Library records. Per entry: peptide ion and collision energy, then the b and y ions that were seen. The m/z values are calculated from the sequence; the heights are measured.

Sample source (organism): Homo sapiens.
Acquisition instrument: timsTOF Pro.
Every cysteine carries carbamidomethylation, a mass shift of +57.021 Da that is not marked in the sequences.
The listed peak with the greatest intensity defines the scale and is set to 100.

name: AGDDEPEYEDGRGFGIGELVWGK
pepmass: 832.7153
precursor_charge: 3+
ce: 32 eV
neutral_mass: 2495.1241
msms:
  - [244.093, 49.7, "b3"]
  - [359.120, 88.6, "b4"]
  - [390.214, 46.3, "y3"]
  - [451.261, 69.8, "y8^2"]
  - [488.162, 100.0, "b5"]
  - [489.282, 17.4, "y4"]
  - [602.366, 21.5, "y5"]
  - [659.867, 31.5, "y12^2"]
  - [688.378, 65.1, "y13^2"]
  - [714.258, 31.5, "b7"]
  - [745.891, 65.1, "y14^2"]
  - [788.430, 51.0, "y7"]
  - [798.316, 38.3, "b15^2"]
  - [810.412, 61.8, "y15^2"]
  - [854.858, 47.0, "b16^2"]
  - [877.321, 45.6, "b8"]
  - [891.944, 63.1, "y16^2"]
  - [1004.432, 39.6, "b19^2"]
  - [1004.992, 65.8, "y18^2"]
  - [1006.364, 42.3, "b9"]
  - [1069.513, 26.2, "y19^2"]
  - [1127.027, 51.7, "y20^2"]
  - [1213.051, 50.3, "y22^2"]

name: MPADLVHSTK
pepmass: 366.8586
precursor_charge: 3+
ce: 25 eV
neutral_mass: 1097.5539
msms:
  - [335.193, 68.7, "y3"]
  - [415.165, 27.0, "b4"]
  - [435.738, 100.0, "y8^2"]
  - [472.251, 69.6, "y4"]
  - [484.264, 66.9, "y9^2"]
  - [571.320, 69.6, "y5"]
  - [684.404, 62.6, "y6"]
  - [799.431, 68.7, "y7"]

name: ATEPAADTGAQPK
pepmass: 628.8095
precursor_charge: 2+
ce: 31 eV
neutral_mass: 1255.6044
msms:
  - [244.166, 50.0, "y2"]
  - [399.187, 40.5, "b4"]
  - [470.225, 100.0, "b5"]
  - [500.283, 63.7, "y5"]
  - [541.262, 50.0, "b6"]
  - [601.330, 41.1, "y6"]
  - [656.289, 22.0, "b7"]
  - [716.357, 30.3, "y7"]
  - [757.336, 37.5, "b8"]
  - [787.394, 73.8, "y8"]
  - [858.432, 31.5, "y9"]
  - [955.484, 43.5, "y10"]
  - [1013.453, 11.9, "b11"]
  - [1084.527, 42.8, "y11"]

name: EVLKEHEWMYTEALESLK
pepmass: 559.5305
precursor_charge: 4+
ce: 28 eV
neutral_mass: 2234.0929
msms:
  - [229.118, 60.6, "b2"]
  - [260.197, 55.9, "y2"]
  - [300.174, 62.3, "b5^2"]
  - [347.229, 61.7, "y3"]
  - [433.224, 47.3, "b7^2"]
  - [476.271, 93.6, "y4"]
  - [589.356, 62.3, "y5"]
  - [591.784, 63.3, "b9^2"]
  - [599.340, 53.2, "b5"]
  - [660.393, 100.0, "y6"]
  - [673.316, 55.9, "b10^2"]
  - [723.840, 44.1, "b11^2"]
  - [788.361, 38.3, "b12^2"]
  - [789.435, 37.2, "y7"]
  - [823.880, 52.6, "b13^2"]
  - [865.441, 47.3, "b7"]
  - [890.483, 69.1, "y8"]
  - [1051.521, 16.0, "b8"]

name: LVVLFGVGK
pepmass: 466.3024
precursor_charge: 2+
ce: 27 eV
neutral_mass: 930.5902
msms:
  - [303.203, 54.3, "y3"]
  - [507.293, 32.0, "y5"]
  - [620.377, 100.0, "y6"]
  - [719.445, 72.8, "y7"]
  - [818.513, 61.2, "y8"]

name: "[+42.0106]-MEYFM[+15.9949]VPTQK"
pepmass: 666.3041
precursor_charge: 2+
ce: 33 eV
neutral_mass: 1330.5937
msms:
  - [275.171, 39.8, "y2"]
  - [303.101, 50.4, "b2"]
  - [466.164, 26.8, "b3"]
  - [473.272, 100.0, "y4"]
  - [572.340, 32.5, "y5"]
  - [613.233, 44.7, "b4"]
  - [719.376, 47.1, "y6"]
  - [760.268, 56.1, "b5"]
  - [866.444, 34.2, "y7"]

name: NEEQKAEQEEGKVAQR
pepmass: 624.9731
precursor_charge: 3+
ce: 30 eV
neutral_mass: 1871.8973
msms:
  - [373.135, 100.0, "b3"]
  - [374.215, 77.6, "y3"]
  - [415.188, 82.4, "b7^2"]
  - [473.283, 75.3, "y4"]
  - [658.399, 10.6, "y6"]
  - [686.863, 89.4, "y12^2"]
  - [787.442, 56.5, "y7"]
  - [815.413, 81.2, "y14^2"]
  - [879.935, 78.8, "y15^2"]

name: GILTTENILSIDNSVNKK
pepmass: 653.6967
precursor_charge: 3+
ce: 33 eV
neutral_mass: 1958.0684
msms:
  - [345.201, 57.9, "y6^2"]
  - [385.245, 46.6, "b4"]
  - [389.251, 28.1, "y3"]
  - [488.319, 24.7, "y4"]
  - [559.314, 55.6, "y10^2"]
  - [575.351, 41.0, "y5"]
  - [615.335, 32.6, "b6"]
  - [672.878, 51.1, "y12^2"]
  - [689.394, 39.9, "y6"]
  - [729.378, 24.2, "b7"]
  - [737.399, 64.1, "y13^2"]
  - [787.923, 92.7, "y14^2"]
  - [804.421, 38.8, "y7"]
  - [838.447, 100.0, "y15^2"]
  - [842.462, 31.5, "b8"]
  - [894.989, 64.6, "y16^2"]
  - [917.505, 78.1, "y8"]
  - [1004.537, 29.8, "y9"]
  - [1117.621, 74.7, "y10"]
  - [1230.705, 23.0, "y11"]
  - [1344.748, 20.8, "y12"]

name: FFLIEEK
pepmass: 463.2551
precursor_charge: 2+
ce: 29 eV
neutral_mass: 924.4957
msms:
  - [276.155, 55.0, "y2"]
  - [295.144, 14.0, "b2"]
  - [405.198, 86.0, "y3"]
  - [518.282, 100.0, "y4"]
  - [631.366, 84.8, "y5"]
  - [778.435, 60.3, "y6"]

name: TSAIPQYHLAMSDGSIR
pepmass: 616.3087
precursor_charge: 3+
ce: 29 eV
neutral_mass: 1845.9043
msms:
  - [260.124, 76.8, "b3"]
  - [373.208, 82.2, "b4"]
  - [432.257, 49.6, "y4"]
  - [541.785, 52.0, "b10^2"]
  - [547.283, 55.8, "y5"]
  - [625.303, 38.8, "y11^2"]
  - [634.315, 61.2, "y6"]
  - [737.859, 100.0, "y13^2"]
  - [761.383, 77.5, "b7"]
  - [765.356, 52.0, "y7"]
  - [794.401, 83.0, "y14^2"]
  - [829.920, 83.7, "y15^2"]
  - [836.393, 59.7, "y8"]
  - [873.436, 74.4, "y16^2"]
  - [949.477, 55.8, "y9"]
  - [1086.536, 30.2, "y10"]
  - [1249.599, 7.8, "y11"]

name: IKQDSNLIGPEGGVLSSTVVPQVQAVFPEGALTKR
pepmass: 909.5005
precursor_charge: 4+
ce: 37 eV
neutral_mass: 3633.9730
msms:
  - [400.219, 74.8, "b7^2"]
  - [404.262, 74.8, "y3"]
  - [509.788, 72.7, "y9^2"]
  - [572.304, 47.5, "b5"]
  - [594.840, 47.5, "y11^2"]
  - [598.320, 77.7, "b11^2"]
  - [645.404, 36.7, "y6"]
  - [655.341, 71.2, "b13^2"]
  - [686.347, 30.9, "b6"]
  - [704.875, 54.7, "b14^2"]
  - [761.417, 45.3, "b15^2"]
  - [772.433, 63.3, "y14^2"]
  - [774.447, 34.5, "y7"]
  - [799.431, 100.0, "b7"]
  - [804.933, 49.6, "b16^2"]
  - [820.960, 97.9, "y15^2"]
  - [870.494, 45.3, "y16^2"]
  - [871.500, 71.2, "y8"]
  - [912.515, 96.4, "b8"]
  - [920.028, 33.8, "y17^2"]
  - [969.536, 41.7, "b9"]
  - [970.552, 48.2, "y18^2"]
  - [998.042, 36.7, "b20^2"]
  - [1014.068, 67.6, "y19^2"]
  - [1018.568, 83.4, "y9"]
  - [1046.568, 41.0, "b21^2"]
  - [1057.584, 25.9, "y20^2"]
  - [1066.589, 27.3, "b10"]
  - [1114.126, 53.2, "y21^2"]
  - [1117.636, 13.7, "y10"]
  - [1188.674, 14.4, "y11"]
  - [1192.171, 54.0, "y23^2"]
  - [1195.632, 20.9, "b11"]
  - [1316.732, 46.0, "y12"]
  - [1408.743, 20.9, "b14"]
  - [1640.912, 7.9, "y15"]